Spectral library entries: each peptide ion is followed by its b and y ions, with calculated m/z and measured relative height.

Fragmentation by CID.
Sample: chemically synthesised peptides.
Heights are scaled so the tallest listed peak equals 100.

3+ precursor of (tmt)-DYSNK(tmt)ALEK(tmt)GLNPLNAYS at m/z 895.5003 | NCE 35
345.197 8 b1
533.800 4 b5^2
569.319 8 b6^2
625.861 8 b7^2
664.330 8 y6
690.382 14 b8^2
709.335 2 b4
774.435 4 y12^2
778.373 4 y7
869.011 12 b9^2
897.522 4 b10^2
954.064 26 b11^2
988.583 2 y14^2
1011.085 100 b12^2
1059.612 4 b13^2
1089.120 2 y16^2
1116.154 8 b14^2
1170.652 12 y17^2
1173.175 12 b15^2
1208.694 12 b16^2
1305.736 4 y10
1379.757 2 b8

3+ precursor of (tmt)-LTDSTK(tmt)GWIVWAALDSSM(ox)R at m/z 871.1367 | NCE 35
496.218 17 y4
552.837 8 b6^2
559.329 42 b3
581.348 8 b7^2
674.387 50 b8^2
730.929 50 b9^2
780.464 100 b10^2
873.503 8 b11^2
909.022 42 b12^2
944.540 33 b13^2
1001.082 8 b14^2
1027.041 33 y16^2
1052.483 17 y9
1058.596 92 b15^2
1135.078 8 y18^2
1151.551 8 y10

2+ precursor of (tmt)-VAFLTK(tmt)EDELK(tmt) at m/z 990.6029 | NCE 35
329.239 10 b1
376.276 23 y1
400.276 19 b2
489.360 24 y2
547.344 29 b3
559.871 2 b6^2
610.369 5 y6^2
618.402 70 y3
624.392 4 b7^2
660.428 30 b4
681.905 45 b8^2
717.434 11 y8^2
733.429 23 y4
746.427 24 b9^2
761.476 10 b5
790.969 10 y9^2
802.969 7 b10^2
826.487 32 y10^2
862.472 21 y5
1118.734 11 b6
1219.730 22 y6
1247.776 21 b7
1320.777 31 y7
1362.803 100 b8
1433.862 19 y8
1491.846 23 b9
1580.930 13 y9
1604.930 17 b10
1651.967 23 y10

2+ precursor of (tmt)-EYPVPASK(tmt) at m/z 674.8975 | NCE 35
359.213 44 b1
376.276 7 y1
463.308 12 y2
495.795 7 y7^2
522.276 66 b2
534.345 3 y3
619.329 13 b3
631.398 100 y4
718.397 41 b4
730.466 7 y5
827.519 83 y6
886.487 5 b6
973.519 3 b7
990.582 25 y7

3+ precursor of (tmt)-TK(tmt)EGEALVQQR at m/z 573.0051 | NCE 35
175.119 4 y1
303.178 3 y2
331.218 7 b1
344.742 7 b2^2
409.263 46 b3^2
431.236 6 y3
437.774 6 b4^2
502.295 63 b5^2
530.305 12 y4
537.813 60 b6^2
594.355 100 b7^2
643.890 82 b8^2
693.899 13 y10^2
707.919 27 b9^2
714.426 22 y6
771.948 31 b10^2
843.468 3 y7
900.490 19 y8
1029.532 4 y9
1187.704 1 b7
1286.772 1 b8

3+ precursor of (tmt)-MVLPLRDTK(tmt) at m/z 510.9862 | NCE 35
361.211 20 b1
374.729 10 y4^2
376.276 33 y1
460.279 40 b2
470.304 40 b6^2
477.323 57 y2
479.798 37 y6^2
527.818 40 b7^2
536.340 20 y7^2
573.363 100 b3
578.341 17 b8^2
585.874 53 y8^2
592.350 60 y3
670.416 3 b4
783.500 13 b5

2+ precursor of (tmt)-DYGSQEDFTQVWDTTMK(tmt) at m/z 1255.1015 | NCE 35
376.276 10 y1
507.316 11 y2
508.260 9 b2
565.282 7 b3
608.364 11 y3
652.314 9 b4
669.850 3 y9^2
709.412 76 y4
780.373 15 b5
824.439 26 y5
909.415 24 b6
1010.518 65 y6
1024.442 100 b7
1109.586 29 y7
1171.510 21 b8
1237.645 17 y8
1272.558 10 b9
1338.693 19 y9
1400.617 29 b10
1485.761 60 y10
1499.685 39 b11
1600.788 17 y11
1685.765 11 b12
1729.830 8 y12
1800.791 41 b13
1857.889 5 y13
1901.839 3 b14
1944.921 2 y14

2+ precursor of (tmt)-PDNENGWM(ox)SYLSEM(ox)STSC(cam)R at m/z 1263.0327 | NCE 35
442.250 100 b2
685.335 50 b4
757.297 33 y6
799.378 33 b5
856.400 17 b6
973.371 33 y8
1042.479 50 b7
1086.455 33 y9
1189.515 67 b8
1336.551 17 y11
1552.694 33 b11
1726.687 17 y14
1768.769 17 b13

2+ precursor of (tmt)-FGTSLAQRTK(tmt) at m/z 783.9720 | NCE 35
376.276 19 y1
377.239 19 b1
434.260 6 b2
473.306 98 y6^2
477.323 17 y2
516.822 4 y7^2
535.308 11 b3
545.814 6 b8^2
567.346 2 y8^2
595.856 6 y9^2
596.338 11 b9^2
622.340 15 b4
633.424 9 y3
735.424 38 b5
761.483 100 y4
806.461 11 b6
832.520 19 y5
934.520 11 b7
945.604 13 y6
1032.636 19 y7
1090.621 9 b8
1133.684 9 y8
1190.705 43 y9
1191.668 23 b9

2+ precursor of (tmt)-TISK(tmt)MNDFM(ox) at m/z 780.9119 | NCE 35
313.122 1 y2
331.218 4 b1
444.302 8 b2
510.320 4 b5^2
531.334 2 b3
567.341 5 b6^2
615.807 5 y8^2
624.855 100 b7^2
673.232 1 y5
698.389 40 b8^2
888.592 2 b4
1019.632 2 b5
1030.490 1 y6
1117.522 5 y7
1133.675 1 b6
1230.606 2 y8
1248.702 2 b7

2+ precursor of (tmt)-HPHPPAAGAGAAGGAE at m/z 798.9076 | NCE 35
333.140 3 y4
367.229 34 b1
404.178 2 y5
464.282 1 b2
475.215 1 y6
497.775 7 b8^2
532.236 3 y7
533.293 5 b9^2
561.804 21 b10^2
597.323 34 b11^2
601.341 94 b3
603.273 2 y8
615.797 4 y15^2
632.841 29 b12^2
660.295 5 y9
661.352 29 b13^2
689.862 57 b14^2
698.394 8 b4
725.381 100 b15^2
731.332 20 y10
866.483 8 b6
899.422 3 y12
937.521 14 b7
994.542 3 b8
996.474 88 y13
1065.579 10 b9
1122.601 5 b10
1193.638 5 b11
1230.586 18 y15

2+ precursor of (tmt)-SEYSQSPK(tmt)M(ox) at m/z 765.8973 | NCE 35
317.202 9 b1
418.231 8 y5^2
446.245 40 b2
523.311 6 y2
609.308 23 b3
620.364 31 y3
683.374 100 b8^2
696.340 20 b4
707.396 24 y4
824.399 37 b5
835.455 6 y5
911.431 58 b6
922.487 19 y6
1085.550 24 y7
1214.592 7 y8

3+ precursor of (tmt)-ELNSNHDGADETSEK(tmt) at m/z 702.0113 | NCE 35
253.163 3 y2^2
359.213 7 b1
376.276 35 y1
411.724 3 y5^2
462.740 22 b6^2
469.237 1 y6^2
472.297 9 b2
504.756 9 y7^2
505.318 24 y2
520.254 69 b7^2
533.267 1 y8^2
548.765 25 b8^2
584.283 38 b9^2
586.340 9 b3
592.350 46 y3
641.797 100 b10^2
659.310 37 y10^2
673.372 15 b4
693.398 78 y4
706.318 6 b11^2
716.331 3 y11^2
756.842 16 b12^2
759.847 4 y12^2
787.415 29 b5
800.358 9 b13^2
816.869 19 y13^2
822.441 31 y5
864.879 6 b14^2
873.411 7 y14^2
924.474 6 b6
937.468 25 y6
1008.505 6 y7
1039.501 1 b7
1065.526 19 y8
1096.522 1 b8
1180.553 9 y9